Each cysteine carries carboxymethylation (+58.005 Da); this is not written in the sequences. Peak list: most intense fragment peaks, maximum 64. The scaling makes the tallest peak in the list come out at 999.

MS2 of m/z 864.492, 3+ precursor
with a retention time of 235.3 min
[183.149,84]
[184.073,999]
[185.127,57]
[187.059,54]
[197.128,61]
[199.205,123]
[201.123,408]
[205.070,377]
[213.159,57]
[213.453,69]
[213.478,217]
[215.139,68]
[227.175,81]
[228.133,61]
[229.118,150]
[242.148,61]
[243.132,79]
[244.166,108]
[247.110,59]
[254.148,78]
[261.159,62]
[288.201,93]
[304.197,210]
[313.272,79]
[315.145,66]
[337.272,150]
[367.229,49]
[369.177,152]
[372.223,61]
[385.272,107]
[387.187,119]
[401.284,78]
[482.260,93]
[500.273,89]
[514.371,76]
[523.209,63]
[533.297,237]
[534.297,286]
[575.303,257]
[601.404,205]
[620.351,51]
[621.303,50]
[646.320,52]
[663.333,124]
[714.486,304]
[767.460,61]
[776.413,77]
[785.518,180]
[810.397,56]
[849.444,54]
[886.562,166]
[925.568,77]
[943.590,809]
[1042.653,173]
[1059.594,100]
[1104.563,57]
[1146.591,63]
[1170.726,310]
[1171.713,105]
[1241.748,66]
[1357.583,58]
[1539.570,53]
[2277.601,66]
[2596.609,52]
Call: DIGTLYLLFGAWAGAVGTALSLLIR
P(correct): 99%
Share of listed intensity explained: 47%
Bonds covered: 16 of 24
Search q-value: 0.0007
Precursor neutral mass: 2590.454 Da
Peak identities:
[183.149,84] [?]
[184.073,999] [?]
[185.127,57] [AL internal]
[187.059,54] [?]
[197.128,61] [TL-18 internal]
[199.205,123] [?]
[201.123,408] [a2]
[205.070,377] [?]
[213.159,57] [?]
[213.453,69] [?]
[213.478,217] [?]
[215.139,68] [TL internal]
[227.175,81] [LL internal]
[228.133,61] [GAV internal]
[229.118,150] [b2]
[242.148,61] [?]
[243.132,79] [?]
[244.166,108] [?]
[247.110,59] [?]
[254.148,78] [?]
[261.159,62] [LF internal]
[288.201,93] [y2]
[304.197,210] [?]
[313.272,79] [?]
[315.145,66] [GAW internal]
[337.272,150] [?]
[367.229,49] [?]
[369.177,152] [b4-18]
[372.223,61] [?]
[385.272,107] [?]
[387.187,119] [b4]
[401.284,78] [y3]
[482.260,93] [b5-18]
[500.273,89] [b5]
[514.371,76] [y4]
[523.209,63] [?]
[533.297,237] [?]
[534.297,286] [?]
[575.303,257] [?]
[601.404,205] [y5]
[620.351,51] [?]
[621.303,50] [?]
[646.320,52] [?]
[663.333,124] [b6]
[714.486,304] [y6]
[767.460,61] [?]
[776.413,77] [b7]
[785.518,180] [y7]
[810.397,56] [?]
[849.444,54] [?]
[886.562,166] [y8]
[925.568,77] [y9-18]
[943.590,809] [y9]
[1042.653,173] [y10]
[1059.594,100] [?]
[1104.563,57] [?]
[1146.591,63] [?]
[1170.726,310] [y12]
[1171.713,105] [?]
[1241.748,66] [y13]
[1357.583,58] [?]
[1539.570,53] [?]
[2277.601,66] [?]
[2596.609,52] [?]

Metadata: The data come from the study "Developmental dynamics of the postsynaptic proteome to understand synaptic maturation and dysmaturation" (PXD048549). The study covers Callithrix jacchus and Mus musculus. Recorded for this sample: health: normal; time: adult; extract: postsynaptic density fraction. The peptides come from proteins digested with trypsin. Fragmentation by HCD; spectra measured on Q Exactive HF-X.